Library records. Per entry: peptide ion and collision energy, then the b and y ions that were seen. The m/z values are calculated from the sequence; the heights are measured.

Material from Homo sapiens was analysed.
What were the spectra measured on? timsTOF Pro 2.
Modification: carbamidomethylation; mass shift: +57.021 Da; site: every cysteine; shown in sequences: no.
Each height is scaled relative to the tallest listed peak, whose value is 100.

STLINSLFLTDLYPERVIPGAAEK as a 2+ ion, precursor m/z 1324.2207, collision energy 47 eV
572.304=78 [y6]
940.557=86 [y9]
989.567=100 [b9]
1090.614=10 [b10]
1166.653=63 [y11]
1329.716=34 [y12]
1442.800=59 [y13]

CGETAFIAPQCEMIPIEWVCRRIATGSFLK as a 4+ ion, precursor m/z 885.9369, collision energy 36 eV
276.163=7 [y5++]
347.102=66 [b3]
448.150=21 [b4]
519.187=48 [b5]
666.255=100 [b6]
779.339=35 [b7]
850.376=72 [b8]
1023.570=29 [y17++]
1075.488=19 [b10]
1089.090=31 [y18++]
1233.626=29 [y20++]
1346.182=29 [y22++]
1364.561=14 [b12]
1381.701=28 [y23++]

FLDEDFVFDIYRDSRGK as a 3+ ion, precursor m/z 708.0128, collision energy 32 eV
261.160=12 [b2]
376.187=20 [b3]
441.233=15 [y7++]
447.267=5 [y4]
497.775=17 [y8++]
505.229=12 [b4]
620.256=11 [b5]
628.823=23 [y10++]
678.357=13 [y11++]
751.891=13 [y12++]
767.325=12 [b6]
809.405=11 [y13++]
866.393=12 [b7]
873.926=32 [y14++]
881.459=17 [y7]
931.439=100 [y15++]
987.981=28 [y16++]
988.463=20 [b16++]
994.543=10 [y8]
1013.461=5 [b8]
1109.570=9 [y9]

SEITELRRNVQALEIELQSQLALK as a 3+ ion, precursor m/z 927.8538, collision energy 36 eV
331.234=48 [y3]
550.296=81 [b9++]
755.920=41 [b13++]
787.467=56 [y7]
820.442=46 [b14++]
941.505=57 [b16++]
1029.594=30 [y9]
1099.585=34 [b9]
1105.592=37 [b19++]
1169.622=100 [b20++]
1318.224=33 [b23++]
1326.712=46 [b11]

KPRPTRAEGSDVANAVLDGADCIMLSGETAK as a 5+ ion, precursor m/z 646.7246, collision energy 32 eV
218.150=30 [y2]
353.193=53 [y7++]
448.240=9 [y4]
468.772=27 [b8++]
497.283=18 [b9++]
505.262=25 [y5]
592.294=84 [y6]
598.313=71 [b11++]
647.847=28 [b12++]
676.813=26 [y13++]
683.365=67 [b13++]
705.378=31 [y7]
740.387=100 [b14++]
775.905=60 [b15++]
790.868=30 [y15++]
825.440=31 [b16++]
836.418=54 [y8]
881.982=36 [b17++]
936.537=7 [b8]
939.495=30 [b18++]
949.502=43 [y9]
968.006=21 [b19++]
1003.524=36 [b20++]
1017.995=19 [y20++]
1061.038=44 [b21++]
1109.533=17 [y10]
1141.053=16 [b22++]
1197.595=10 [b23++]
1224.560=38 [y11]
1352.618=20 [y13]
1467.645=20 [y14]

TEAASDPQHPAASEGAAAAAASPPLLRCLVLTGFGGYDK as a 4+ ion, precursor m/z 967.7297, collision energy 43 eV
231.098=66 [b2]
262.140=22 [y2]
302.135=62 [b3]
373.172=66 [b4]
469.204=40 [b9++]
482.225=22 [y4]
539.246=34 [y5]
575.231=48 [b6]
686.314=41 [y6]
743.336=36 [y7]
760.834=38 [b16++]
796.353=100 [b17++]
799.922=61 [y14++]
831.871=68 [b18++]
844.384=22 [y8]
867.390=53 [b19++]
902.908=32 [b20++]
904.990=22 [y16++]
937.401=29 [b9]
938.427=29 [b21++]
953.516=55 [y17++]
957.468=35 [y9]
997.032=81 [y18++]
1032.551=60 [y19++]
1068.070=40 [y20++]
1103.588=32 [y21++]
1139.107=58 [y22++]
1174.625=23 [y23++]
1176.528=10 [b12]
1238.655=36 [y25++]
1382.210=57 [y28++]
1392.603=25 [b14]
1591.698=24 [b17]

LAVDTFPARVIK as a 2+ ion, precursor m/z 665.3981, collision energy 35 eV
500.271=53 [b5]
586.404=100 [y5]
683.456=87 [y6]
830.525=90 [y7]
931.572=93 [y8]
1046.599=64 [y9]
1145.668=64 [y10]
1183.683=49 [b11]
1216.705=43 [y11]

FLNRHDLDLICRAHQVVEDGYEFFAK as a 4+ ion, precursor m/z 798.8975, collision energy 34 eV
392.198=33 [b6++]
448.741=4 [b7++]
512.287=54 [y4]
562.796=54 [b9++]
716.343=31 [y12++]
784.873=32 [y13++]
804.393=50 [y6]
861.414=24 [y7]
881.452=49 [b14++]
898.442=48 [y15++]
945.481=29 [b15++]
976.441=100 [y8]
978.457=43 [y16++]
995.015=51 [b16++]
1034.999=31 [y17++]
1091.541=43 [y18++]
1105.484=38 [y9]
1195.095=25 [b20++]
1204.552=13 [y10]

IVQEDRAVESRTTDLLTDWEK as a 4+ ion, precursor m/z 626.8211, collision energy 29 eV
341.218=62 [b3]
462.235=76 [y3]
510.256=83 [y8++]
577.262=59 [y4]
678.309=60 [y5]
689.354=85 [y11++]
732.870=41 [y12++]
791.393=36 [y6]
797.391=83 [y13++]
800.900=79 [b14++]
846.926=42 [y14++]
857.442=55 [b15++]
882.444=100 [y15++]
904.477=21 [y7]
1019.504=66 [y8]

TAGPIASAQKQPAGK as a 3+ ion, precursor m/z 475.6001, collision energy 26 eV
372.224=60 [y4]
440.250=79 [b5]
493.275=83 [y10++]
500.283=79 [y5]
598.343=87 [y12++]
626.854=100 [y13++]
628.378=57 [y6]
662.373=66 [y14++]
756.436=16 [y7]
827.473=64 [y8]
914.505=66 [y9]
985.543=100 [y10]
1098.627=37 [y11]

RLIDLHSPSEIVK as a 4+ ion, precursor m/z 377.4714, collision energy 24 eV
359.265=29 [y3]
374.727=87 [b6++]
418.243=90 [b7++]
466.769=63 [b8++]
498.303=100 [b4]
575.340=56 [y5]
611.388=31 [b5]
748.446=57 [b6]
835.478=43 [b7]

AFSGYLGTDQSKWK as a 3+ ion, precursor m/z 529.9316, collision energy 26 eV
306.145=51 [b3]
333.192=29 [y2]
461.287=31 [y3]
475.241=47 [y8++]
531.783=57 [y9++]
548.319=35 [y4]
613.314=53 [y10++]
628.301=20 [b12++]
676.378=54 [y5]
685.341=100 [y12++]
721.341=24 [b13++]
758.875=45 [y13++]
791.405=38 [y6]
892.452=4 [y7]
949.474=49 [y8]
1062.558=28 [y9]

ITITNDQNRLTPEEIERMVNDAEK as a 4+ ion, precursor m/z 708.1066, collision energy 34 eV
215.139=23 [b2]
276.155=26 [y2]
328.223=36 [b3]
347.193=39 [y3]
429.271=21 [b4]
462.219=31 [y4]
481.740=61 [y8++]
528.775=41 [b9++]
543.314=40 [b5]
576.262=31 [y5]
602.803=100 [y10++]
658.341=25 [b6]
667.324=33 [y11++]
675.331=26 [y6]
684.367=56 [b12++]
731.846=33 [y12++]
780.372=74 [y13++]
786.399=47 [b7]
806.371=36 [y7]
813.410=4 [b14++]
900.442=72 [b8]
934.473=26 [b16++]
965.489=49 [y16++]
1022.510=18 [y17++]
1056.543=29 [b9]
1169.627=33 [b10]
1242.113=37 [b21++]
1251.598=64 [y21++]
1270.675=13 [b11]
1559.737=11 [y13]
1660.785=14 [y14]